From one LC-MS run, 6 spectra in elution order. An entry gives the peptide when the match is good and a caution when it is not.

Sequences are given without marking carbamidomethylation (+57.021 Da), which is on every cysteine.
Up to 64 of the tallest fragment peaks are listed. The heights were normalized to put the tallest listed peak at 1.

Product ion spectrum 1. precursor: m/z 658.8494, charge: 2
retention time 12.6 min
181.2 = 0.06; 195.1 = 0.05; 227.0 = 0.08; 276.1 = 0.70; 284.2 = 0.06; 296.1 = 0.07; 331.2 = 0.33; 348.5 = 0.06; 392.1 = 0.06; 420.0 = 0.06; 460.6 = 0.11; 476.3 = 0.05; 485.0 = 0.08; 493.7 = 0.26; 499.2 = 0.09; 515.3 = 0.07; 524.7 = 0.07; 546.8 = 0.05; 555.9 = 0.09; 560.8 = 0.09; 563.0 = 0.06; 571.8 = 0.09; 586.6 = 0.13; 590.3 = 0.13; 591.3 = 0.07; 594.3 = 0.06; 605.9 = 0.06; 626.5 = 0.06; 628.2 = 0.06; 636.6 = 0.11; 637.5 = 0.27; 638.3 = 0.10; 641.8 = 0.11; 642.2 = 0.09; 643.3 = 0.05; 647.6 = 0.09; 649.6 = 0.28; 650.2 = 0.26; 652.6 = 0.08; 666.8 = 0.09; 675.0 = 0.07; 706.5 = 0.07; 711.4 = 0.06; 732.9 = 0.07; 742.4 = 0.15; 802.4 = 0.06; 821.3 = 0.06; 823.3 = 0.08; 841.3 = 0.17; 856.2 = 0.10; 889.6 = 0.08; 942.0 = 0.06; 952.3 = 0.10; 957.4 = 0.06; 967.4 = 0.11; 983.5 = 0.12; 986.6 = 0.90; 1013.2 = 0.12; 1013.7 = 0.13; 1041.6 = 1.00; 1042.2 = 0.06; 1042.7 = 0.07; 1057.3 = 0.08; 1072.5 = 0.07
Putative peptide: SSRPSQVVAETR 99%
Formula: C53H93N19O20
Monoisotopic mass: 1315.6844 Da
Precursor neutral mass: 1315.684 Da
Residues whose order the peaks leave open: S1-R3, Q6-V7, A9-E10, T11-R12
Identified fragments:
* 276.1 = y2
* 331.2 = b3
* 476.3 = y4
* 485.0 = y9-H2O++
* 493.7 = y9++
* 515.3 = b5
* 571.8 = y10++ or b11++
* 650.2 = p-H2O++
* 742.4 = b7
* 802.4 = y7
* 841.3 = b8
* 889.6 = y8
* 986.6 = y9
* 1041.6 = b10

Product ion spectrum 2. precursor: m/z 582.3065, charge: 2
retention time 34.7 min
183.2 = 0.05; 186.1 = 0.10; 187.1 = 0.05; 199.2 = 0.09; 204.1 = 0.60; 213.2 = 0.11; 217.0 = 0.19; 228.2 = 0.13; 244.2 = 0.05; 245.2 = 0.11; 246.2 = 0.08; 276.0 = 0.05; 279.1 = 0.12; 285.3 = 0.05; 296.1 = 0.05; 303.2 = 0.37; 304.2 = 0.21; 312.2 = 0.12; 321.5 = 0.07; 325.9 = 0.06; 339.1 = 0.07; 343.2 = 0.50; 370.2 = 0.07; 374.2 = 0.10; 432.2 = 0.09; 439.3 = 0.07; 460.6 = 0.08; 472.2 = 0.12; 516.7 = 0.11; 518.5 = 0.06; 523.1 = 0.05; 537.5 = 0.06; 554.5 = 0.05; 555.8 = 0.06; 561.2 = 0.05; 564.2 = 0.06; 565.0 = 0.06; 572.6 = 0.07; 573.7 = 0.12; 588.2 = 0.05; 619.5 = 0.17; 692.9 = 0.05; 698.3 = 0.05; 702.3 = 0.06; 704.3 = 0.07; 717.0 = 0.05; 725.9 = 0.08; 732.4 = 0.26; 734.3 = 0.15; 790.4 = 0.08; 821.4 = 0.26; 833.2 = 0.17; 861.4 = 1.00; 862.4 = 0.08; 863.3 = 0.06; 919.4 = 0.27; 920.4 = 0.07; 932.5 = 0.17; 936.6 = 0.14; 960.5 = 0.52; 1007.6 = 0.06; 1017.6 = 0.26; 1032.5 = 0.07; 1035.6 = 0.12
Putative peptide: RAN[Deamidated]EFLEVGK 99%
Formula: C51H82N14O17
Monoisotopic mass: 1162.5982 Da
Precursor neutral mass: 1162.598 Da
Residues whose order the peaks leave open: F5-L6
Identified fragments:
* 186.1 = y2-H2O
* 204.1 = y2
* 228.2 = b2
* 285.3 = y3-H2O
* 303.2 = y3
* 343.2 = b3
* 432.2 = y4
* 472.2 = b4
* 732.4 = b6
* 821.4 = y7
* 861.4 = b7
* 862.4 = b7 iso1
* 919.4 = y8-NH3
* 920.4 = y8-NH3 iso1
* 932.5 = a8
* 936.6 = y8
* 960.5 = b8
* 1007.6 = y9
* 1017.6 = b9

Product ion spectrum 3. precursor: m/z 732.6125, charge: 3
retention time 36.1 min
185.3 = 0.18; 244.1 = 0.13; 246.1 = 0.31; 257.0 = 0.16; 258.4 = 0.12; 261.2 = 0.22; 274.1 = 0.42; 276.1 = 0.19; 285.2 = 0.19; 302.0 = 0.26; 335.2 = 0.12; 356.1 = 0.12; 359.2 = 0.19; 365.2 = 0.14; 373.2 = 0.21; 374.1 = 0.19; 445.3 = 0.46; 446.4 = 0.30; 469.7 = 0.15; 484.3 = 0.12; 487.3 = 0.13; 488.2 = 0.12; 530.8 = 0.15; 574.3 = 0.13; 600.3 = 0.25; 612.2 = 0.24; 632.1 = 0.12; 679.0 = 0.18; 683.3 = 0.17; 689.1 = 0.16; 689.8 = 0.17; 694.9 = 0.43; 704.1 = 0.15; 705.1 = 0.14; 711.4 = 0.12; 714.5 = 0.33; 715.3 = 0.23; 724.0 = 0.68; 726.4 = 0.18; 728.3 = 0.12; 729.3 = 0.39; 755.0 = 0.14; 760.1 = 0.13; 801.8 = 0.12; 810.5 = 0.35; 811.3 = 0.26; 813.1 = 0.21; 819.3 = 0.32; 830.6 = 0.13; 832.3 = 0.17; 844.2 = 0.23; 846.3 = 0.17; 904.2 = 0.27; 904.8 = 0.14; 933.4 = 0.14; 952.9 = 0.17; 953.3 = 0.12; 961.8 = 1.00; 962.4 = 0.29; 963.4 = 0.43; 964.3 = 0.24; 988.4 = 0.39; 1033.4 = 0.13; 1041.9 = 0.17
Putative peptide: LCN[Deamidated]GIQDCMDGSDEGAHCR 95%
Formula: C82H130N28O35S4
Monoisotopic mass: 2194.8136 Da
Precursor neutral mass: 2194.816 Da
Residues whose order the peaks leave open: N3-I5, Q6-C8, M9-D10, G11-S12, G15-H17, C18-R19
Identified fragments:
* 246.1 = a2
* 274.1 = b2
* 335.2 = y2
* 600.3 = y5
* 694.9 = y18+++
* 711.4 = y6-H2O
* 729.3 = y6
* 819.3 = y14++
* 844.2 = y7
* 961.8 = y17++
* 962.4 = b8
* 988.4 = y9
* 1041.9 = y18++

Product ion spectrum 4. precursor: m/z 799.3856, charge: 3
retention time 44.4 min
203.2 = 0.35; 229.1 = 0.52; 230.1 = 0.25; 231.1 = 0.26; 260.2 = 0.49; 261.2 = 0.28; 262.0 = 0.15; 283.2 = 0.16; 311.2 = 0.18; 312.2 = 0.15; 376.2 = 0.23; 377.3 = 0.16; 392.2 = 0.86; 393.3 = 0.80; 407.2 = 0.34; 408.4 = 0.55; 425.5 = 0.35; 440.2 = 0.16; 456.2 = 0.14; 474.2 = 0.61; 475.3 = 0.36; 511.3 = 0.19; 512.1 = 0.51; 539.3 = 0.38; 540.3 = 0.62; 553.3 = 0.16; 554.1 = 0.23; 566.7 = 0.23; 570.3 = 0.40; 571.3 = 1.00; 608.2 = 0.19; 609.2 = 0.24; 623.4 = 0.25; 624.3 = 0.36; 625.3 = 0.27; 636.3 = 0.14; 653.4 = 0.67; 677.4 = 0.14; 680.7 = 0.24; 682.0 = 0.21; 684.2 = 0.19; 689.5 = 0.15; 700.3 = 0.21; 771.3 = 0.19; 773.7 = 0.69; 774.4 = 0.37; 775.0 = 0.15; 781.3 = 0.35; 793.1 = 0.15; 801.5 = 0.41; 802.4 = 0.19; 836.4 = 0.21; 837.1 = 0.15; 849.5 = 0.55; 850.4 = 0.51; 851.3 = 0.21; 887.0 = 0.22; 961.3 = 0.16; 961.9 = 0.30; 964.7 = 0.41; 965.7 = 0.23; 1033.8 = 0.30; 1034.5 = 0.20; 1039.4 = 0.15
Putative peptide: VMVHRPQGPELDADPYDPTEK as its M+2 isotope 70%
Precursor neutral mass: 2395.135 Da (M+2 peak)
Identified fragments:
* 203.2 = a2
* 231.1 = b2
* 456.2 = y4-H2O
* 474.2 = y4
* 566.7 = b10++ or y10-H2O++
* 680.7 = b12++
* 773.7 = b14++ or y14++
* 793.1 = p-H2O+++
* 849.5 = y7
* 961.3 = b17++
* 964.7 = y17++ or y8

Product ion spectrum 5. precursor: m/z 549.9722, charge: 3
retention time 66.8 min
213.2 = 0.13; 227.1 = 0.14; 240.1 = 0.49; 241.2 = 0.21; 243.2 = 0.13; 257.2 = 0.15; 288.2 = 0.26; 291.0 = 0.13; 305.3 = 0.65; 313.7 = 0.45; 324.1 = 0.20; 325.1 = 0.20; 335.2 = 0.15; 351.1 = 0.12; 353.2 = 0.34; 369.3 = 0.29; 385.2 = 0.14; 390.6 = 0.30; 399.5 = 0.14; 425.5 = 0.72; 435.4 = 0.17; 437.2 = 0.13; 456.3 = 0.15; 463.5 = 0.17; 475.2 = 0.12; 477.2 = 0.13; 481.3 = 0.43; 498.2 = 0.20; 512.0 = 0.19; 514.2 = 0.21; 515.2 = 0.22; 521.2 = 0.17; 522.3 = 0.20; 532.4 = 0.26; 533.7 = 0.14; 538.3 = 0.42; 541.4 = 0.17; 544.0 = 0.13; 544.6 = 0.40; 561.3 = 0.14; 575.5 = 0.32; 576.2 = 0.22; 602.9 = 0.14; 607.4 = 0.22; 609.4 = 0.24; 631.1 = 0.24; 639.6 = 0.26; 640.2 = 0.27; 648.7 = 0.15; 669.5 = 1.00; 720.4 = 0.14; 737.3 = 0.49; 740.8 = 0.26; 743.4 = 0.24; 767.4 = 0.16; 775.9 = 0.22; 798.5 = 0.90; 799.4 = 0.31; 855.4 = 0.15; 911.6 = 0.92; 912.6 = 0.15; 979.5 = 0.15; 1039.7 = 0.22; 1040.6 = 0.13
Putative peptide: PAALQQQLEMIHLR 99%
Formula: C72H122N22O20S
Monoisotopic mass: 1646.8926 Da
Precursor neutral mass: 1646.895 Da
Residues whose order the peaks leave open: L13-R14
Identified fragments:
* 213.2 = y3++
* 240.1 = b3
* 288.2 = y2
* 335.2 = b4-H2O or y5++
* 353.2 = b4
* 369.3 = b7++
* 425.5 = y3 or b8++
* 456.3 = y7++
* 481.3 = b5
* 538.3 = y4
* 609.4 = b6
* 648.7 = y10++
* 669.5 = y5
* 737.3 = b7 or b13++
* 740.8 = y12++
* 775.9 = y13++
* 798.5 = y6
* 799.4 = y6 iso1
* 911.6 = y7
* 912.6 = y7 iso1
* 979.5 = b9
* 1039.7 = y8
* 1040.6 = y8 iso1

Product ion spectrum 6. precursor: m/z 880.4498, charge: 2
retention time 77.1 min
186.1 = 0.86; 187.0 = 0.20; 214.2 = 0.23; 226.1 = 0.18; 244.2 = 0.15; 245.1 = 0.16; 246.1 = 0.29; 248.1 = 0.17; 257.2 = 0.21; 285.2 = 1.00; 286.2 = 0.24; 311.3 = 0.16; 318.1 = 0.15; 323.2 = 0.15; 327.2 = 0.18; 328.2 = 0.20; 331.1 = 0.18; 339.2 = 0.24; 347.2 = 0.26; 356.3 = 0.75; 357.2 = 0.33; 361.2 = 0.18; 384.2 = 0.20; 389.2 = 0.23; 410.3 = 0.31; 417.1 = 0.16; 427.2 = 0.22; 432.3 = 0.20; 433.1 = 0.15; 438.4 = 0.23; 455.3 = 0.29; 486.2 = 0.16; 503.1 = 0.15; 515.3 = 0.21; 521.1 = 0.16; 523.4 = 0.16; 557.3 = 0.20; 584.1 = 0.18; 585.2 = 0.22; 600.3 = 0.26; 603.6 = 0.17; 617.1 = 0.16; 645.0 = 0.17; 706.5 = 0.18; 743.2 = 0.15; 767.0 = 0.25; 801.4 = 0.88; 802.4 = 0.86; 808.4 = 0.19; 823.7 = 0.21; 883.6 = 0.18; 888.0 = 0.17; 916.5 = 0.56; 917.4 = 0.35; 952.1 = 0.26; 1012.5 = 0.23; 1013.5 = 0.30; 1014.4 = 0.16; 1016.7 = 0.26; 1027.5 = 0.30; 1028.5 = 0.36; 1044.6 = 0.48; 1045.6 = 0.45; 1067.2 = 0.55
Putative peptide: ANVAVFLQDPDEEIAK as its M+1 isotope 99%
Formula: C78H123N19O27
Monoisotopic mass: 1757.8836 Da
Precursor neutral mass: 1758.885 Da (M+1 peak)
Residues whose order the peaks leave open: A1-N2, F6-L7, P10-E13, I14-K16
Identified fragments:
* 186.1 = b2
* 257.2 = a3
* 285.2 = b3
* 328.2 = a4
* 331.1 = y3
* 339.2 = b4-NH3
* 356.3 = b4
* 427.2 = a5
* 455.3 = b5
* 585.2 = b6-NH3
* 801.4 = y7
* 916.5 = y8
* 917.4 = y8 iso1
* 1027.5 = y9-NH3
* 1044.6 = y9

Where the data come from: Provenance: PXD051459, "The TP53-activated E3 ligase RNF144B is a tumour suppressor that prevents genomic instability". Source species: Mus musculus. The protease used was trypsin. The spectra come from Orbitrap Eclipse, and fragmentation was by HCD. Fragment m/z values are accurate only to about 0.5.